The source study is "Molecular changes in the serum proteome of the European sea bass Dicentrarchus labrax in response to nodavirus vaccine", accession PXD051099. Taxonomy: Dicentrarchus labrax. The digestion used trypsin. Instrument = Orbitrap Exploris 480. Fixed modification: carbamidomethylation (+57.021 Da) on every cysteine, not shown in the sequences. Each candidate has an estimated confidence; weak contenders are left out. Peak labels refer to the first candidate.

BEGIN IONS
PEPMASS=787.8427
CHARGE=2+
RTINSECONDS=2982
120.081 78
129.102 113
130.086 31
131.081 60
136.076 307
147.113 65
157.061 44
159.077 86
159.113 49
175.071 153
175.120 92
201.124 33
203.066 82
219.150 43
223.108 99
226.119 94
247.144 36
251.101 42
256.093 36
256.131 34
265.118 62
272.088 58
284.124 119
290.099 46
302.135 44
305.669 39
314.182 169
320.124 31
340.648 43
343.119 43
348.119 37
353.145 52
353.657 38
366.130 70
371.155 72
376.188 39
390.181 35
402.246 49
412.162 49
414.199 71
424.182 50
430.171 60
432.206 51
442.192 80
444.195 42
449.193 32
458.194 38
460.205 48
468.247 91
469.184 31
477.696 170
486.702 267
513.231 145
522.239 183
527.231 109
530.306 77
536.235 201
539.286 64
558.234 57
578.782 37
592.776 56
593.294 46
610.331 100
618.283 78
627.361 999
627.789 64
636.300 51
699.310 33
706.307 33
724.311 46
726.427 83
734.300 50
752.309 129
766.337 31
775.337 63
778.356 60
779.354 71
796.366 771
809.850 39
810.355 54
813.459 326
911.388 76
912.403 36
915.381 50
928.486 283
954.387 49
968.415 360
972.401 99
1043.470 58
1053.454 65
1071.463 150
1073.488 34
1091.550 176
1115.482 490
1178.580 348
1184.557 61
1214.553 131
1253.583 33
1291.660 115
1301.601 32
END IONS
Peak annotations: 796.366 [y7], 1115.482 [y10], 968.415 [y9], 136.076 [imm(Y)], 1214.553 [y11], 284.124 [internal N[Deamidated]SV-H2O], 129.102 [y1-H2O], 468.247 [y4], 159.077 [b2], 442.192 [b5-H2O], 120.081 [imm(F)], 911.388 [y8], 147.113 [y1], 539.286 [y5], 131.081 [a2], 778.356 [y7-H2O], 272.088 [internal SN[Deamidated]S-H2O], 432.206 [a5], 460.205 [b5], 290.099 [internal SN[Deamidated]S], 302.135 [internal N[Deamidated]SV], 343.119 [b4-H2O], 256.093 [b3-H2O], 699.310 [y6], 1301.601 [y12], 320.124 [internal FGD], 130.086 [y1-NH3]
Best hit: ASN[Deamidated]SVFGDPCAGTYK
Probability: 99%
Chemical formula: C67H99N17O25S
Precursor error: -0.7 ppm
Bond coverage: 11 of 14
Order taken from the database: A1-S2, G12-Y14